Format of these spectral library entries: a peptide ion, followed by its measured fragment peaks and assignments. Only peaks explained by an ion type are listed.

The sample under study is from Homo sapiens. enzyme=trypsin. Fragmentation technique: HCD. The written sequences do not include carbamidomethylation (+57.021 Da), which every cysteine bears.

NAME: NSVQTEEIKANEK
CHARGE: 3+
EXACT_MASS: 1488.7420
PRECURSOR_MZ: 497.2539
101.071 [1770] Q immonium
102.056 [1963] E immonium
129.102 [8496] y1-H2O
130.086 [2438] y1-NH3
147.113 [4224] y1
174.087 [5024] a2
202.082 [3013] b2
228.135 [1803] int. VQ
283.140 [1556] b3-H2O
390.198 [1428] y3
461.237 [3071] y4
531.276 [2622] y9++
586.302 [5210] y10-H2O++
586.795 [10000] y10-NH3++
589.331 [3301] y5
595.309 [2057] y10++
644.839 [1311] y11++
702.417 [1478] y6
831.460 [1833] y7
960.501 [1571] y8
1061.546 [3354] y9
Conf.: 99%